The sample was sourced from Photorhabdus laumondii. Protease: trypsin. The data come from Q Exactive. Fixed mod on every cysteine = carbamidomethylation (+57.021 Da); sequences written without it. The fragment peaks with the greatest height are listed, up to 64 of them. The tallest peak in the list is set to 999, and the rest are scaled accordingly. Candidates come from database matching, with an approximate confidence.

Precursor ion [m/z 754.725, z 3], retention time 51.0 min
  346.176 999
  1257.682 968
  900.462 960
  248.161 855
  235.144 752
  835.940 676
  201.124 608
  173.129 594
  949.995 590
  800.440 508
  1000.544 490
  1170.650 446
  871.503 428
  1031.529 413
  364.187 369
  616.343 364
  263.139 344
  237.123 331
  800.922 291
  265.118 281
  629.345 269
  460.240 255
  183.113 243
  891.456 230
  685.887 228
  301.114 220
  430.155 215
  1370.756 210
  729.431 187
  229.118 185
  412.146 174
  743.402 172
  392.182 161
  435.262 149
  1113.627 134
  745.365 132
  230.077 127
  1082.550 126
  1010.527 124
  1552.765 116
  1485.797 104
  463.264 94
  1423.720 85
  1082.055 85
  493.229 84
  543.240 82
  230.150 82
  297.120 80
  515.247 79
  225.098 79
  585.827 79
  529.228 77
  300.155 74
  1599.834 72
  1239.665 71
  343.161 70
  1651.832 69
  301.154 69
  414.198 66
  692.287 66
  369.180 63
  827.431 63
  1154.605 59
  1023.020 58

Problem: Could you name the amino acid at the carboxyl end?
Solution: Lysine, i.e. K.

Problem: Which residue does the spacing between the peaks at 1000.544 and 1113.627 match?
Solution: The residue mass of leucine or isoleucine (L/I) is 113.084, which matches the gap of 113.083.

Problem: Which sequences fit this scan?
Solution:
#1 VTYVEANDISGLEAAIRPDTK, 99%

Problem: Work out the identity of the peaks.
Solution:
a2 173.13
b2-H2O 183.11
b2 201.12
internal VE 229.12
internal ND 230.08
y2-H2O 230.15
internal YV-CO 235.14
internal TY-CO 237.12
y2 248.16
internal YV 263.14
internal TY 265.12
internal VEA 300.16
internal AND 301.11
internal NDI 343.16
b3-H2O 346.18
b3 364.19
internal YVE 392.18
internal VEAN 414.20
internal EAND 430.16
y4 460.24
internal TYVE 493.23
y11++ 585.83
y5 616.34
y12++ 629.35
y13++ 685.89
y6 729.43
y14++ 743.40
y16-NH3++ 827.43
y16++ 835.94
y8 871.50
y17-H2O++ 891.46
y17++ 900.46
y18++ 950.00
y9 1000.54
y19-NH3++ 1023.02
y19++ 1031.53
y20++ 1082.06
y20++ isotope 1082.55
y10 1113.63
y11 1170.65
y12-H2O 1239.67
y12 1257.68
y13 1370.76
y14 1485.80
y15 1599.83

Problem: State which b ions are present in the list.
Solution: b2 and b3.